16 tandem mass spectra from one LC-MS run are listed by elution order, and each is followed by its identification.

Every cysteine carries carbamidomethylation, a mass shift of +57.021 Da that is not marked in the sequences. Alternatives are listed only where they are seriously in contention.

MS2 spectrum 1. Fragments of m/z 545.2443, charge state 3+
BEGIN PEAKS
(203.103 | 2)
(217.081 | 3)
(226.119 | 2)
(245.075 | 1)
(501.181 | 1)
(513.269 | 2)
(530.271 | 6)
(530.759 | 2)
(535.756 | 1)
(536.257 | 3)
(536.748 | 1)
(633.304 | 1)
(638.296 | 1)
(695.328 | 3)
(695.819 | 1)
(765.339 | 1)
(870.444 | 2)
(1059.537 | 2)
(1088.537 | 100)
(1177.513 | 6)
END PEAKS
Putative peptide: DENTDPATEKQEEK - fairly confident
Modifications: none; Molecular formula: C65H104N18O31; Calculated mass: 1632.7115 Da; Matched intensity: 13%; Backbone bonds with an ion: 4 of 13; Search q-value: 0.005; Protein's organism: Drosophila melanogaster
Marked peaks: 203.103 -> y3++; 217.081 -> a2; 245.075 -> b2; 530.271 -> y9++; 638.296 -> y11++; 695.328 -> y12++; 1059.537 -> y9

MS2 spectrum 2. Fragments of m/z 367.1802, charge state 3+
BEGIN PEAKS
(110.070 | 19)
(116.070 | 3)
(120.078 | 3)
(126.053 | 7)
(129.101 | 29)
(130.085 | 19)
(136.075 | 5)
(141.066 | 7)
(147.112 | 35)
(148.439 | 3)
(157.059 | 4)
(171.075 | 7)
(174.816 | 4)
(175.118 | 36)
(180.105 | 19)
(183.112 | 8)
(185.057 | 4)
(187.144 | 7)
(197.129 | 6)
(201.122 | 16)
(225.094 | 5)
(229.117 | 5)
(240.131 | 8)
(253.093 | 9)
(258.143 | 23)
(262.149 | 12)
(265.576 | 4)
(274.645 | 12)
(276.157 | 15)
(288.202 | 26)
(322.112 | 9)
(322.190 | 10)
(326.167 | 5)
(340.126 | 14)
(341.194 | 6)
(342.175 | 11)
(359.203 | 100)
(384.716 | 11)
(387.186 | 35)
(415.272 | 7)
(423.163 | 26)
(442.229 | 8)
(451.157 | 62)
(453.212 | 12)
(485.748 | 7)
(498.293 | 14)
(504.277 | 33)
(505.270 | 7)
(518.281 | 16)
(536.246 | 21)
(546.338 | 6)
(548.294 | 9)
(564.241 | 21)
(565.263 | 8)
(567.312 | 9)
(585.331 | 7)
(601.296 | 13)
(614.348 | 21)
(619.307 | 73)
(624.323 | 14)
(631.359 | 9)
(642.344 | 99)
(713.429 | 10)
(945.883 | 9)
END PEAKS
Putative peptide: ESDHLLEEK - confident
Modifications: none; Molecular formula: C46H74N12O19; Calculated mass: 1098.5193 Da; Matched intensity: 33%; Backbone bonds with an ion: 7 of 8; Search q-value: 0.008; Protein's organism: Drosophila melanogaster
Marked peaks: 110.070 -> immonium H; 129.101 -> y1-H2O; 130.085 -> y1-NH3; 147.112 -> y1; 258.143 -> y2-H2O; 276.157 -> y2; 322.112 -> int SDH-H2O; 340.126 -> int SDH; 384.716 -> y6++; 387.186 -> y3-H2O; 442.229 -> y7++; 451.157 -> b4-H2O; 485.748 -> y8++; 518.281 -> y4; 564.241 -> b5-H2O; 614.348 -> y5-NH3; 631.359 -> y5

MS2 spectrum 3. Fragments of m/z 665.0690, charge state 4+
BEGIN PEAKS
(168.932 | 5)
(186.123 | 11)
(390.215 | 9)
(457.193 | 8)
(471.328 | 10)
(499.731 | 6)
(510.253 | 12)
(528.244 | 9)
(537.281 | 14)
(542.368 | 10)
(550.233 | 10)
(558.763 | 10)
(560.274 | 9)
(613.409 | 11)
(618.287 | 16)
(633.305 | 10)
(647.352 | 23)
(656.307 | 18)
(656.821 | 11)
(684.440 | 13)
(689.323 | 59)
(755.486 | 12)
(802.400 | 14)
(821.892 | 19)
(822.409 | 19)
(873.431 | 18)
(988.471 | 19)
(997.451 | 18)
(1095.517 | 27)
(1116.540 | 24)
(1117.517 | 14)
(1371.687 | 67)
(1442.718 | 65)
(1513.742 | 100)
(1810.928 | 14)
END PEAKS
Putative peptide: QGIKDETNEEAAGDEDEAAAAAPVKK - fairly confident
Modifications: none; Molecular formula: C109H177N31O46; Calculated mass: 2656.2464 Da; Matched intensity: 46%; Backbone bonds with an ion: 9 of 25; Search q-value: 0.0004; Protein's organism: Drosophila melanogaster
Marked peaks: 471.328 -> y4; 499.731 -> b9-NH3++; 542.368 -> y5; 613.409 -> y6; 684.440 -> y7; 755.486 -> y8; 821.892 -> y17++; 997.451 -> b9-H2O; 1371.687 -> y14; 1442.718 -> y15; 1513.742 -> y16

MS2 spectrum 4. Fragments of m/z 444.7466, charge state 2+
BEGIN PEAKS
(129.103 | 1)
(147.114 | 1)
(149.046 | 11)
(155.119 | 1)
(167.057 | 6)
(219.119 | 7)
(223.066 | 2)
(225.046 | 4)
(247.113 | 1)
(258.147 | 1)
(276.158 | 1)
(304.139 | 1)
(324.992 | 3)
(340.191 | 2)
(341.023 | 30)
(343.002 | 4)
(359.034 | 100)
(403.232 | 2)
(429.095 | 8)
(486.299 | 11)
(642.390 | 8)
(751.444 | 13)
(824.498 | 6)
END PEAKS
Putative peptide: M[+15.9949]VGVPLEK - fairly confident
Modifications: oxidation on M1; Molecular formula: C39H69N9O12S; Calculated mass: 887.4786 Da; Matched intensity: 14%; Backbone bonds with an ion: 5 of 7; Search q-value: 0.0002; Protein's organism: Drosophila melanogaster
Marked peaks: 129.103 -> y1-H2O; 147.114 -> y1; 219.119 -> a2; 247.113 -> b2; 258.147 -> y2-H2O; 276.158 -> y2; 304.139 -> b3; 486.299 -> y4; 642.390 -> y6

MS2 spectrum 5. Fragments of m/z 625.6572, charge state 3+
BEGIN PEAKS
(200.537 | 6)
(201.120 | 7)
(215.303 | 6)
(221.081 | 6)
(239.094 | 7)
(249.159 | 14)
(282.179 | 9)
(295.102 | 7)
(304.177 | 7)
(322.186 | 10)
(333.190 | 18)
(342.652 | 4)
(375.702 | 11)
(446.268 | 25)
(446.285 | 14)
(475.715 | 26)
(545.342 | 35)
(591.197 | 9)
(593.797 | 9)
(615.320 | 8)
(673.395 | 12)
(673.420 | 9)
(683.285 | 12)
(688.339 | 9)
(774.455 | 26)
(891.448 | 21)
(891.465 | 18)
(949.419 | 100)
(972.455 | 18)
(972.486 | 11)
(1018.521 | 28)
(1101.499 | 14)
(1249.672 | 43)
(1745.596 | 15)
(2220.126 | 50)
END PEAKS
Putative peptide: RPTASATTADETQVLTGR - fairly confident
Modifications: none; Molecular formula: C76H131N25O30; Calculated mass: 1873.9494 Da; Matched intensity: 27%; Backbone bonds with an ion: 7 of 17; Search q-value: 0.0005
Marked peaks: 333.190 -> y3; 446.268 -> y4; 545.342 -> y5; 673.395 -> y6; 774.455 -> y7; 972.486 -> b10; 1018.521 -> y9; 1101.499 -> b11

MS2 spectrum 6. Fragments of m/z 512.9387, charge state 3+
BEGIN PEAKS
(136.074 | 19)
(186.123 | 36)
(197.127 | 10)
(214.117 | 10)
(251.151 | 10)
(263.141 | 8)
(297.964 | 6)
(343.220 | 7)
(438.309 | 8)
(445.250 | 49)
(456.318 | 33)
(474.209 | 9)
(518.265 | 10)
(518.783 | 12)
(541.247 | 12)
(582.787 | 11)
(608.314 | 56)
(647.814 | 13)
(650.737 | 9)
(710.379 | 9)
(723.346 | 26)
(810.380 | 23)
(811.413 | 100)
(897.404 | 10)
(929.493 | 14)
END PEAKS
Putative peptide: KTLIPSSSDYGNVR - fairly confident
Modifications: none; Molecular formula: C66H109N19O23; Calculated mass: 1535.7944 Da; Matched intensity: 58%; Backbone bonds with an ion: 6 of 13; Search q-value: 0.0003
Marked peaks: 136.074 -> immonium Y; 186.123 -> int NV-CO; 214.117 -> int NV; 438.309 -> b4-H2O; 445.250 -> y4; 456.318 -> b4; 541.247 -> y10++; 608.314 -> y5; 723.346 -> y6; 810.380 -> y7; 897.404 -> y8; 929.493 -> b9

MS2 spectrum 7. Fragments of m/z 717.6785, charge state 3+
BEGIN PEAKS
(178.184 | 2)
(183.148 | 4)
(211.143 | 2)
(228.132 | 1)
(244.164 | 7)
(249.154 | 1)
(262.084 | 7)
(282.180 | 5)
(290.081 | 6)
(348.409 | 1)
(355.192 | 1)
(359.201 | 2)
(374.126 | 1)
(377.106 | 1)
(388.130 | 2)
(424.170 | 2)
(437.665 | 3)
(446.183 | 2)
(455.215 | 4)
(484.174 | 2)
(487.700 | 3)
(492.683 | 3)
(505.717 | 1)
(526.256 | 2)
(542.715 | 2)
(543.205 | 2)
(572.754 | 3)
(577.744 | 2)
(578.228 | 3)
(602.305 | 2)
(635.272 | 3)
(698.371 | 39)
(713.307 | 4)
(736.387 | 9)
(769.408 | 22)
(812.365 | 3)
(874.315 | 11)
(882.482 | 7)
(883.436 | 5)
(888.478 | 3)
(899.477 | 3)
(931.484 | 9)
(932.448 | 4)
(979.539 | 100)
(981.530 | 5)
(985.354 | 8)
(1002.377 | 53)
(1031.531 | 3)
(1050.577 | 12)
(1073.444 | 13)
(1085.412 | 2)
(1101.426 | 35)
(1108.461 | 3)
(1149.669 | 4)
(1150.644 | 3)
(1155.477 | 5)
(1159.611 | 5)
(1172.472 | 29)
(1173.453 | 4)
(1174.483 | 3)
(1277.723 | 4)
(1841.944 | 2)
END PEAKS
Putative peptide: CESNM[+15.9949]HVQVAPLAPVEEPK - confident
Modifications: oxidation on M5; Molecular formula: C91H147N25O31S2; Calculated mass: 2150.0136 Da; Matched intensity: 83%; Backbone bonds with an ion: 11 of 18; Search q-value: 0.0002; Protein's organism: Drosophila melanogaster
Marked peaks: 183.148 -> int PL-CO; 211.143 -> int PL; 228.132 -> int VQ; 244.164 -> y2; 262.084 -> a2; 282.180 -> int APL; 290.081 -> b2; 355.192 -> y3-H2O; 377.106 -> b3; 388.130 -> b6++; 437.665 -> b7++; 455.215 -> int PVEE; 492.683 -> b8-H2O++; 542.715 -> b9-NH3++; 577.744 -> b10-H2O++; 578.228 -> b10-NH3++; 635.272 -> b11++; 698.371 -> y6; 769.408 -> y7; 874.315 -> b7; 882.482 -> y8; 899.477 -> y17-CH4SO++; 931.484 -> y17++; 979.539 -> y9; 985.354 -> b8-NH3; 1002.377 -> b8; 1050.577 -> y10; 1073.444 -> a9; 1101.426 -> b9; 1149.669 -> y11; 1155.477 -> b10-NH3; 1172.472 -> b10; 1277.723 -> y12

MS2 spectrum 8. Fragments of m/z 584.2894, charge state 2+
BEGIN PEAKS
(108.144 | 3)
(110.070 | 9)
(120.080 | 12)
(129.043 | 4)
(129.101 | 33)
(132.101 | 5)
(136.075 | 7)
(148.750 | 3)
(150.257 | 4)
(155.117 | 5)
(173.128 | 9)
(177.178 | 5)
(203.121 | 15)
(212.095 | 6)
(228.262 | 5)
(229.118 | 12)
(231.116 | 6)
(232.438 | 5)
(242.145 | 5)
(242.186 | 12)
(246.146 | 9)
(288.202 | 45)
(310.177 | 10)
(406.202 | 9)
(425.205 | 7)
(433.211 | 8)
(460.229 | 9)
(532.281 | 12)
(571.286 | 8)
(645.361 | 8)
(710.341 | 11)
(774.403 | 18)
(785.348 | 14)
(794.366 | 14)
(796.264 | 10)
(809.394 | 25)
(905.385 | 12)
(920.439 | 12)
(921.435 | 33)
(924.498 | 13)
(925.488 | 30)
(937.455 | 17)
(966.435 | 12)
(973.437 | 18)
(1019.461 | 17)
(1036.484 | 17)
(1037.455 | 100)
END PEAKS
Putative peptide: VMQVDGIDYK - confident
Modifications: none; Molecular formula: C51H82N12O17S; Calculated mass: 1166.5642 Da; Matched intensity: 23%; Backbone bonds with an ion: 5 of 9; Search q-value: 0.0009; Protein's organism: Drosophila melanogaster
Marked peaks: 129.101 -> y1-H2O; 136.075 -> immonium Y; 203.121 -> a2; 231.116 -> b2; 310.177 -> y2; 425.205 -> y3; 460.229 -> y8-H2O++; 710.341 -> y6; 809.394 -> y7; 920.439 -> y8-NH3; 937.455 -> y8

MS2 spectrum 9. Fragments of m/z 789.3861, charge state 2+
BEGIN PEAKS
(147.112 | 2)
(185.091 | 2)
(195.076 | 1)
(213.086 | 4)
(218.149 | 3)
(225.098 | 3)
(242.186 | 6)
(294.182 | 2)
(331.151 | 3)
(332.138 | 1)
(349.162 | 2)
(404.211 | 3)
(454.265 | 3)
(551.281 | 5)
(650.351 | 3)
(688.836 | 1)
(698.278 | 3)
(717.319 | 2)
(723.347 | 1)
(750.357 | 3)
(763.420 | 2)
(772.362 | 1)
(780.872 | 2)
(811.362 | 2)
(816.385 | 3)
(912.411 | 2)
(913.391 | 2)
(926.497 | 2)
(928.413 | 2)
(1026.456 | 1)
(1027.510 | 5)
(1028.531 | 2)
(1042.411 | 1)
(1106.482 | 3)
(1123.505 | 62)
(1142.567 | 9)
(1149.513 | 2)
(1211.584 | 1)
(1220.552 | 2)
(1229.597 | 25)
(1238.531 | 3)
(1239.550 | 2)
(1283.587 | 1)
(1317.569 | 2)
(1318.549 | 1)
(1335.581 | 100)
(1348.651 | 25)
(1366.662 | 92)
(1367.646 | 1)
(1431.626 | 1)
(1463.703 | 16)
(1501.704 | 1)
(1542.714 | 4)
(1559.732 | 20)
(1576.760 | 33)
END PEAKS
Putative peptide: NPHSDTYIVFGEAK - confident
Modifications: none; Molecular formula: C71H104N18O23; Calculated mass: 1576.7522 Da; Matched intensity: 42%; Backbone bonds with an ion: 11 of 13; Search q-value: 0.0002; Protein's organism: Drosophila melanogaster
Marked peaks: 147.112 -> y1; 195.076 -> b2-NH3; 218.149 -> y2; 225.098 -> int HS; 331.151 -> b3-H2O; 332.138 -> b3-NH3; 349.162 -> b3; 404.211 -> y4; 551.281 -> y5; 650.351 -> y6; 723.347 -> y13-H2O++; 763.420 -> y7; 780.872 -> precursor-NH3++; 926.497 -> y8; 928.413 -> b8; 1142.567 -> y10; 1211.584 -> y11-H2O; 1229.597 -> y11; 1348.651 -> y12-H2O; 1366.662 -> y12; 1431.626 -> b13; 1463.703 -> y13

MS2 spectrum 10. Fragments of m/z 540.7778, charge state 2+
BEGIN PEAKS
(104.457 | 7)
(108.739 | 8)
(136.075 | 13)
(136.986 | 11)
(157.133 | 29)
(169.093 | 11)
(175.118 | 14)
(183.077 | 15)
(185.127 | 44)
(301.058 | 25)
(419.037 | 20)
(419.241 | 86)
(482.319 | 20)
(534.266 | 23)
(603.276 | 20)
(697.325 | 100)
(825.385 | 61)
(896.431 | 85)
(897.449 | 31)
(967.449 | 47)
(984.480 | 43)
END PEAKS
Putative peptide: LAAQYDPFR - confident
Modifications: none; Molecular formula: C50H73N13O14; Calculated mass: 1079.5400 Da; Matched intensity: 70%; Backbone bonds with an ion: 7 of 8; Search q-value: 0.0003; Protein's organism: Drosophila melanogaster
Marked peaks: 136.075 -> immonium Y; 157.133 -> a2; 175.118 -> y1; 185.127 -> b2; 419.241 -> y3; 534.266 -> y4; 697.325 -> y5; 825.385 -> y6; 896.431 -> y7; 967.449 -> y8

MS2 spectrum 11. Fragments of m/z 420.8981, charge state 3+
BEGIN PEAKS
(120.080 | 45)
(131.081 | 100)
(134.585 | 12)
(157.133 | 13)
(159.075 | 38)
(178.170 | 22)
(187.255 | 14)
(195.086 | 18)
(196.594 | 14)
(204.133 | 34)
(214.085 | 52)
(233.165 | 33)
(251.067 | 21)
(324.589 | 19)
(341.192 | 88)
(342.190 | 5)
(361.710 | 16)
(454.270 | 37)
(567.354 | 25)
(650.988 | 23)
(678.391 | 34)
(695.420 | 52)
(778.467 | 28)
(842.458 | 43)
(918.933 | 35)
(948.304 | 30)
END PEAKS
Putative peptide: SAIFM[+15.9949]QLIHGK - confident
Modifications: oxidation on M5; Molecular formula: C57H93N15O15S; Calculated mass: 1259.6696 Da; Matched intensity: 60%; Backbone bonds with an ion: 7 of 10; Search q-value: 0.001
Marked peaks: 120.080 -> immonium F; 131.081 -> a2; 159.075 -> b2; 195.086 -> int HG; 204.133 -> y2; 341.192 -> y3; 454.270 -> y4; 567.354 -> y5; 678.391 -> y6-NH3; 695.420 -> y6; 842.458 -> y7

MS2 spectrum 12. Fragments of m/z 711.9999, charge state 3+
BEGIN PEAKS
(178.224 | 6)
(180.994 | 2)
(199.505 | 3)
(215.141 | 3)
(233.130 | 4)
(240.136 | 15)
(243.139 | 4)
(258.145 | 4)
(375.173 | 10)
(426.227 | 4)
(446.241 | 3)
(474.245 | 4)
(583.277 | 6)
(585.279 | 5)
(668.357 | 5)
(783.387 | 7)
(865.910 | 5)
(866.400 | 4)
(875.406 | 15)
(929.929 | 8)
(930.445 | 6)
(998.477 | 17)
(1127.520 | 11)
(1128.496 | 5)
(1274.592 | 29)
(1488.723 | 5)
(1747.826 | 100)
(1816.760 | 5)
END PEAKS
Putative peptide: GSLEPYNVFESQDELNHR - fairly confident
Modifications: none; Molecular formula: C92H136N26O33; Calculated mass: 2132.9763 Da; Matched intensity: 75%; Backbone bonds with an ion: 8 of 17; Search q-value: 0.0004; Protein's organism: Drosophila melanogaster
Marked peaks: 215.141 -> int LE-CO; 240.136 -> b3-H2O; 243.139 -> int LE; 258.145 -> b3; 375.173 -> int PYN; 426.227 -> y3; 668.357 -> y5; 783.387 -> y6; 865.910 -> y14-NH3++; 929.929 -> y15-H2O++; 998.477 -> y8; 1127.520 -> y9; 1274.592 -> y10; 1747.826 -> y14

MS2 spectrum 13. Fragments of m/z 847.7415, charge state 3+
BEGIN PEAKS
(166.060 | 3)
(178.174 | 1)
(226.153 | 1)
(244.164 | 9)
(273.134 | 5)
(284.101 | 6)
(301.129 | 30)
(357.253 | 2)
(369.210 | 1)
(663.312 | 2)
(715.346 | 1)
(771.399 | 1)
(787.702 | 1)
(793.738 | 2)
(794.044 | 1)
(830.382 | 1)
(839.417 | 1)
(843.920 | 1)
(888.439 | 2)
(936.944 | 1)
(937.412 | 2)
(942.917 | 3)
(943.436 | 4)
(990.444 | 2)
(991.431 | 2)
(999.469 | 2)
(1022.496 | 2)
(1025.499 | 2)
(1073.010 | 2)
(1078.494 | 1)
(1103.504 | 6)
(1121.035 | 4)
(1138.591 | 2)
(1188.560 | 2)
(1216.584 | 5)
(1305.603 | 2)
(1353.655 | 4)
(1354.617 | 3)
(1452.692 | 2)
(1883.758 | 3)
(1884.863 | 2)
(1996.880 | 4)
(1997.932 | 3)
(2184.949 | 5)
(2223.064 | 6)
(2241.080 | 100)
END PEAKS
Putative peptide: YHPTAVGEYAVHILCDNEDIPK - fairly confident
Modifications: only the fixed ones; Molecular formula: C113H169N29O36S; Calculated mass: 2540.2006 Da; Matched intensity: 76%; Backbone bonds with an ion: 11 of 21; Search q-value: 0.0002; Protein's organism: Drosophila melanogaster
Marked peaks: 226.153 -> y2-H2O; 244.164 -> y2; 273.134 -> a2; 301.129 -> b2; 357.253 -> y3; 369.210 -> int PTAV; 663.312 -> b12++; 715.346 -> y19+++; 830.382 -> y7; 843.920 -> y14++; 936.944 -> y16++; 1103.504 -> y9; 1121.035 -> y20++; 1188.560 -> b11; 1216.584 -> y10; 1353.655 -> y11; 1452.692 -> y12; 2184.949 -> b19; 2223.064 -> y20-H2O; 2241.080 -> y20

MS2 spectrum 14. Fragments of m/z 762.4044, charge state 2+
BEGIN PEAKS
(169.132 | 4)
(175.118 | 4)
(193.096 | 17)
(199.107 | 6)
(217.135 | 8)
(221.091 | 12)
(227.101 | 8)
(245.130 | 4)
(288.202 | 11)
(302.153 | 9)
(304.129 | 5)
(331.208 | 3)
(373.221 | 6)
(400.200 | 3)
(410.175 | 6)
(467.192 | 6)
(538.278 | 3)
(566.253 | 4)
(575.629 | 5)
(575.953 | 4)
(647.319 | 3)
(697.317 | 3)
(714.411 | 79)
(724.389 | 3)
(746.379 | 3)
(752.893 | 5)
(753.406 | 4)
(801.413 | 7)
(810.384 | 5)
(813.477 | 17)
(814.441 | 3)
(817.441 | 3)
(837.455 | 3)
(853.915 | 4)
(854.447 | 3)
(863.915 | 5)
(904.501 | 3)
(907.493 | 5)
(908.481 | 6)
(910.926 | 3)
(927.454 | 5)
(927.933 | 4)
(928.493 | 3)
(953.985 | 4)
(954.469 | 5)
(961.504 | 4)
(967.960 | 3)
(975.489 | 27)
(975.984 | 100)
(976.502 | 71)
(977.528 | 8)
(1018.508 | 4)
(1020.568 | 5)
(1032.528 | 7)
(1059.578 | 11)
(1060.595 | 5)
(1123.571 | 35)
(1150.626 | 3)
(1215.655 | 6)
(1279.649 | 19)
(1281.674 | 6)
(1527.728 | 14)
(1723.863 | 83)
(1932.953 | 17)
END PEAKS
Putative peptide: LMGVM[+15.9949]YVPLTDLR - confident
Modifications: oxidation on M5; Molecular formula: C68H114N16O19S2; Calculated mass: 1522.7888 Da; Matched intensity: 30%; Backbone bonds with an ion: 7 of 12; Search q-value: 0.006
Marked peaks: 175.118 -> y1; 217.135 -> a2; 245.130 -> b2; 288.202 -> y2; 302.153 -> b3; 304.129 -> int GVM[+15.9949]; 410.175 -> int VM[+15.9949]Y; 467.192 -> int GVM[+15.9949]Y; 647.319 -> b6-CH4SO; 714.411 -> y6; 753.406 -> precursor-H2O++; 810.384 -> b7; 813.477 -> y7; 1059.578 -> y9-CH4SO; 1123.571 -> y9; 1279.649 -> y11

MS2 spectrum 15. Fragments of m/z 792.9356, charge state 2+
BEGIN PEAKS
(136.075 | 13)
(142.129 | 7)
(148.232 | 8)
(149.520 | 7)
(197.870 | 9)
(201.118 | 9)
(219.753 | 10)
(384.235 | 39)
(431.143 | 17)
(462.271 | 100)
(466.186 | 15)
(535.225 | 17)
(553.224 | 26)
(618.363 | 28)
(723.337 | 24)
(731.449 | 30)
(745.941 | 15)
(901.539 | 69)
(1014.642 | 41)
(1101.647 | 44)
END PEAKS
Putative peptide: EPEQSLGIIGVPFAK - fairly confident
Modifications: none; Molecular formula: C73H117N17O22; Calculated mass: 1583.8559 Da; Matched intensity: 71%; Backbone bonds with an ion: 6 of 14; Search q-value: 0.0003
Marked peaks: 462.271 -> y4; 466.186 -> b4-H2O; 553.224 -> b5-H2O; 618.363 -> y6; 723.337 -> b7-H2O; 731.449 -> y7; 901.539 -> y9; 1014.642 -> y10; 1101.647 -> y11

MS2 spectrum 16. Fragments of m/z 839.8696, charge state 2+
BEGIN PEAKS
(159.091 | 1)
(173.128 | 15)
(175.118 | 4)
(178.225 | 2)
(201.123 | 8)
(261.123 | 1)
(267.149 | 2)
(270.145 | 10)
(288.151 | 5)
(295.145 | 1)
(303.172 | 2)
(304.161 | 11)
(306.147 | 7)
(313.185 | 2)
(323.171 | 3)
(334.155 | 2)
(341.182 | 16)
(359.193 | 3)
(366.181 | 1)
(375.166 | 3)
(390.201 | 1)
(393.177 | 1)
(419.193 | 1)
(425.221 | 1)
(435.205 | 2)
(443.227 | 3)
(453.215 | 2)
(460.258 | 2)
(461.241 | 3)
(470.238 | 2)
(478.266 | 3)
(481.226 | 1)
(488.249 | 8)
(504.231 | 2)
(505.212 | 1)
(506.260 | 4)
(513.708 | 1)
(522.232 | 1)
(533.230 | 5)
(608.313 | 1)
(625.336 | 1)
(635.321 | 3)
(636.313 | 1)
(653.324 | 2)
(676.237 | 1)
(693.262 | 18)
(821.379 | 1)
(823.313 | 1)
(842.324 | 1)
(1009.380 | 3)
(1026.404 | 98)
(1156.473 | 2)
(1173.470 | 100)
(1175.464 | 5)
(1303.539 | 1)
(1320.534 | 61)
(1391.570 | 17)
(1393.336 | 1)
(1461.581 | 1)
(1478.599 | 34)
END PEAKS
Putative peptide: SLSAFFWFCNDER - confident
Modifications: only the fixed ones; Molecular formula: C77H103N19O22S; Calculated mass: 1677.7246 Da; Matched intensity: 91%; Backbone bonds with an ion: 10 of 12; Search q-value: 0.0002
Marked peaks: 159.091 -> immonium W; 173.128 -> a2; 175.118 -> y1; 201.123 -> b2; 267.149 -> int FF-CO; 270.145 -> b3-H2O; 288.151 -> b3; 295.145 -> int FF; 304.161 -> y2; 306.147 -> int SAF; 334.155 -> int FW; 341.182 -> b4-H2O; 359.193 -> b4; 366.181 -> int AFF; 419.193 -> y3; 453.215 -> int SAFF; 478.266 -> a5; 481.226 -> int FFW; 488.249 -> b5-H2O; 506.260 -> b5; 513.708 -> y7++; 533.230 -> y4; 625.336 -> a6; 635.321 -> b6-H2O; 653.324 -> b6; 676.237 -> y5-NH3; 693.262 -> y5; 823.313 -> y6-NH3; 1009.380 -> y7-NH3; 1026.404 -> y7; 1156.473 -> y8-NH3; 1173.470 -> y8; 1303.539 -> y9-NH3; 1320.534 -> y9; 1391.570 -> y10; 1461.581 -> y11-NH3; 1478.599 -> y11

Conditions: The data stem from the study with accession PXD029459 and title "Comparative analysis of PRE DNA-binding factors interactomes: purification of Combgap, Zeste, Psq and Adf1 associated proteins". The sample was obtained from Drosophila melanogaster. The sample: strain: S2 cells; material: nuclear extract; extract: immunoprecipitation eluate. Proteins were digested with trypsin. The instrument in this experiment was Orbitrap Fusion Lumos.